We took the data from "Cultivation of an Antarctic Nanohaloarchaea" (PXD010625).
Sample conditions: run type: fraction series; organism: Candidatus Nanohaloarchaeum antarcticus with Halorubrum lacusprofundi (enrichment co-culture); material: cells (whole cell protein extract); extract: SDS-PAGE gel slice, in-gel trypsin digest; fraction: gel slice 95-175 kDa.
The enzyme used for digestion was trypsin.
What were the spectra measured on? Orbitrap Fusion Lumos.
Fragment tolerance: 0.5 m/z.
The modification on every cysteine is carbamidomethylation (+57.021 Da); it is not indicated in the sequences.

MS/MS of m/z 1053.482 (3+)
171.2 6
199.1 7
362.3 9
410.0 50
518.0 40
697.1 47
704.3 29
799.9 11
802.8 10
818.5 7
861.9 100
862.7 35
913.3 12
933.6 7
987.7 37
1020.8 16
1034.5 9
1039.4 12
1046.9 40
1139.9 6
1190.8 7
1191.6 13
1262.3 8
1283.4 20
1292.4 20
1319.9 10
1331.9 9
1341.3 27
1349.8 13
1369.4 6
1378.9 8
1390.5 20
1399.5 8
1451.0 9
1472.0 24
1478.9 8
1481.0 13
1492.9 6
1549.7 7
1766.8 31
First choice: VVYVDGETADERGYPDTAADTDMRENLR [fairly confident, 90%]
Modifications: none | Elemental formula: C131H204N38O51S | Monoisotopic mass: 3157.4258 Da | Intensity explained: 74% | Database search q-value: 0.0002 | Observed mass: 3157.424 Da | Order taken from the database: G6-E7, T8-D10, E11-R12, G13-Y14, P15-D16, T17-D20, M23-E25, N26-L27
What each peak is:
818.5	y6
410.0	y6²⁺
933.6	y7
1034.5	y8
518.0	y8²⁺
697.1	y12²⁺
802.8	y14²⁺
913.3	y16²⁺
704.3	y18³⁺
799.9	y21³⁺
1292.4	y23²⁺
861.9	y23³⁺
1349.8	y24²⁺
1399.5	y25²⁺
1481.0	y26²⁺
987.7	y26³⁺
1020.8	y27³⁺
199.1	b2
362.3	b3
1766.8	b16
1378.9	b25²⁺
1492.9	b27²⁺
1283.4	y23-H2O²⁺
171.2	a2
1390.5	y25-H2O²⁺ or y25-NH3²⁺
1472.0	y26-H2O²⁺ or y26-NH3²⁺